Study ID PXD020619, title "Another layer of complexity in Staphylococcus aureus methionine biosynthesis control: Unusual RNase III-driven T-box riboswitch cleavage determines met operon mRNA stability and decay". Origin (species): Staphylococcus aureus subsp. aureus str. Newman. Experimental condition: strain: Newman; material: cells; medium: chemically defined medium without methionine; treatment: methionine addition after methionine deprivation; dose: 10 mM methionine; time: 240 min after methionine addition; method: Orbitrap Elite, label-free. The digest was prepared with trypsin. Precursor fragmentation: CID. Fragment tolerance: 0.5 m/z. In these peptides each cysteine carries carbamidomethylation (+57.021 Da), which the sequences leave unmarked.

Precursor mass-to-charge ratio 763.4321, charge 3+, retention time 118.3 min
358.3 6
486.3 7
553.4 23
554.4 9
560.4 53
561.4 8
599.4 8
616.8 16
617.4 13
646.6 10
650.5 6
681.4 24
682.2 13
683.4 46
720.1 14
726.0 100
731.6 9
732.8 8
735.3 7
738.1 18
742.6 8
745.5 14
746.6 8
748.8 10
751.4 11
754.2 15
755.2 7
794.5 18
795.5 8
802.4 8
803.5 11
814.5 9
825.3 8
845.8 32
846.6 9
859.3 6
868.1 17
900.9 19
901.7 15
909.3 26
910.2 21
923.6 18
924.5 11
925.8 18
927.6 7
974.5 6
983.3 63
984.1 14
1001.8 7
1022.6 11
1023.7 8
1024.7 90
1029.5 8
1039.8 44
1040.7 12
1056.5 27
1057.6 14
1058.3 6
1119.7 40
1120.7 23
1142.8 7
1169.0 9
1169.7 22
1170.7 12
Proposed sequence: LPLFQSQLELPVEIQHQIR, probability 0.99
Modified residues: none; Molecular formula: C105H170N28O29; Error: +2.5 ppm; Bond coverage: 13 of 18; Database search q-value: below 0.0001; Precursor neutral mass: 2287.274 Da
Ions assigned: {"y4": 553.4, "y4 isotope": 554.4, "y9^2+": 560.4, "b5": 599.4, "y10^2+": 616.8, "y5": 681.4, "y5 isotope": 682.2, "b12^2+": 683.4, "y18^3+": 726.0, "y12^2+": 738.1, "y6": 794.5, "y6 isotope": 795.5, "b7": 814.5, "y14^2+": 845.8, "y7": 923.6, "y7 isotope": 924.5, "b8": 927.6, "y16^2+": 983.3, "y8": 1022.6, "y8 isotope": 1023.7, "y17^2+": 1039.8, "y9": 1119.7, "y9 isotope": 1120.7, "b10": 1169.7, "b10 isotope": 1170.7}